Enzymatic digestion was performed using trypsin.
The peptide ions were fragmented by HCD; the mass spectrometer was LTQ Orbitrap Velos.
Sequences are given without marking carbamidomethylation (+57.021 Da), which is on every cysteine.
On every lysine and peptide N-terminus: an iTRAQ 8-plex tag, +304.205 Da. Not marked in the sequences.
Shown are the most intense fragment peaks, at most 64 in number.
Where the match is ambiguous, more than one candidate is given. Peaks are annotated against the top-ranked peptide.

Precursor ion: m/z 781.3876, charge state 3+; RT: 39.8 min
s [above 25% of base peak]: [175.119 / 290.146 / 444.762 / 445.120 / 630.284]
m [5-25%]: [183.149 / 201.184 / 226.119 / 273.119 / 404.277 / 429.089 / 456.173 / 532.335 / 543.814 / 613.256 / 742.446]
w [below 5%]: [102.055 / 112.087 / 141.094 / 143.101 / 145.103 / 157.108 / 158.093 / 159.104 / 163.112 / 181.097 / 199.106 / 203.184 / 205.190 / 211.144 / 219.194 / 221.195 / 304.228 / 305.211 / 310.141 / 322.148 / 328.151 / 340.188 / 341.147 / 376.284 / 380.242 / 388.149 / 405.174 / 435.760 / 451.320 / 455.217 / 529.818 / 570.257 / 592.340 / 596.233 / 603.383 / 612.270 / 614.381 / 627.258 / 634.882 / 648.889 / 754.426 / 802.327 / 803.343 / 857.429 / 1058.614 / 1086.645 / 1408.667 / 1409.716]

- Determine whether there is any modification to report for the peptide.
  None.

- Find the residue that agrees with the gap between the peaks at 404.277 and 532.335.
  Gap 128.058: glutamine (Q), residue mass 128.059.

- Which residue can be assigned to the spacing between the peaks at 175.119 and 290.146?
  A residue mass of 115.027, that of aspartate (D), matches the observed gap of 115.027.

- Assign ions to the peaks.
  175.119 [y1], 290.146 [y2], 405.174 [y3], 630.284 [y5], 802.327 [y7], 404.277 [b1], 532.335 [b2], 603.383 [b3], 380.242 [b4^2], 1086.645 [b7], 543.814 [b7^2], 592.340 [b8^2], 648.889 [b9^2], 157.108 [y1-18], 158.093 [y1-17], 273.119 [y2-17], 388.149 [y3-17], 612.270 [y5-18], 613.256 [y5-17], 742.446 [b4-17], 376.284 [a1], 1058.614 [a7], 181.097 [PT-18 internal], 183.149 [PL-28 internal], 199.106 [PT internal], 211.144 [PL internal], 226.119 [PQ internal], 310.141 [PTE-18 internal], 328.151 [PTE internal], 340.188 [EPL internal], 341.147 [DPQ internal], 455.217 [PLED internal], 456.173 [DPQD internal], 627.258 [PLEDGD internal], 102.055 [immonium E], 112.087 [immonium R-17], 305.211 [whole tag], 803.343 [y7 isotope]

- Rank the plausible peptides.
  VQARPTEPLEDGDPQDDR, probability 99%

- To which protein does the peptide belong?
  PWP1 homolog, endonuclein (Pwp1, A0ABK0LFY1, Rattus norvegicus), residues 67 to 84; the same sequence is also encoded elsewhere (other genes: 1).

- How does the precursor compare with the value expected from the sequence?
  The calculated value is m/z 781.3890, and the resulting error is -1.8 ppm.

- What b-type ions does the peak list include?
  b1, b2, b3, b4, b7, b8 and b9.